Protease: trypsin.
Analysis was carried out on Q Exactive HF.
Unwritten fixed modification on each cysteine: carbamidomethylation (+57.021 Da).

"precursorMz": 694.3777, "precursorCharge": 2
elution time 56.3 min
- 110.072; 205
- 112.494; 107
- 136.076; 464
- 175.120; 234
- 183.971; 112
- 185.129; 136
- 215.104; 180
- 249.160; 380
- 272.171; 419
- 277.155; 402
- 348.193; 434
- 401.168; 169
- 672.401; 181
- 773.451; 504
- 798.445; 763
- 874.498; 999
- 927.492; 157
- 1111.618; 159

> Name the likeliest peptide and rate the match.
VDADLTTSTVLPR - very high, 99%

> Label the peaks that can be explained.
{"y8": 874.498, "y7": 773.451, "y2": 272.171, "y1": 175.120, "y6": 672.401, "b2": 215.104, "b4": 401.168}